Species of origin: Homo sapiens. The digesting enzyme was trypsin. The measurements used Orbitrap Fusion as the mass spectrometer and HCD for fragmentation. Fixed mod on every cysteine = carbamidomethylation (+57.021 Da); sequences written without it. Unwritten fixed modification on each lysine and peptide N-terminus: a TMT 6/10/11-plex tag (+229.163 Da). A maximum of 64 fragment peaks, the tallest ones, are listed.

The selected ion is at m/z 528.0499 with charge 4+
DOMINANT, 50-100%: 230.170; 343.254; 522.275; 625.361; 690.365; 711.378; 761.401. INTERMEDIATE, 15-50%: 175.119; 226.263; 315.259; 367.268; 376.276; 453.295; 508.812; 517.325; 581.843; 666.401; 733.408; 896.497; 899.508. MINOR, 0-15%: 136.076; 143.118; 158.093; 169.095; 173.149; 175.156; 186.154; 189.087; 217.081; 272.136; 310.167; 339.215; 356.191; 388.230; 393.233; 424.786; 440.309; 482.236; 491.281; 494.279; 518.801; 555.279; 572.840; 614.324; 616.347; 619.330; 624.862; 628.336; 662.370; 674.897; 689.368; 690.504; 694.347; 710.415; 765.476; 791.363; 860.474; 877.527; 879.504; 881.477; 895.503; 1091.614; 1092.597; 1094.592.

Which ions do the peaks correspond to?
136.076 immonium Y, 169.095 internal PA, 189.087 internal SE-CO, 217.081 internal SE, 230.170 cleaved tag, 367.268 y2^2, 376.276 y1, 388.230 y6^3, 393.233 b1, 424.786 y3^2, 453.295 y4^2, 494.279 a2, 508.812 y5-NH3^2, 517.325 y5^2, 522.275 b2, 555.279 internal PAAVSE, 572.840 y6-H2O^2, 581.843 y6^2, 616.347 y7-H2O^2, 619.330 b3, 625.361 y7^2, 662.370 a4, 674.897 y8^2, 690.365 b4, 710.415 y9^2, 733.408 a5, 761.401 b5, 860.474 b6

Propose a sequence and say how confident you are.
{"YEPAAVSEQGDKK": "very high"}

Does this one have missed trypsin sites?
The number of missed sites is 1: after K12.

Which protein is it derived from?
Sodium/potassium-transporting ATPase subunit alpha-1 (ATP1A1, P05023), residues 10 to 22.

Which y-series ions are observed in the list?
y1, y2, y3, y4, y5, y6, y7, y8 and y9.

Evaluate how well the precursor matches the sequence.
Error in ppm: -0.8 (calculated m/z 528.0503).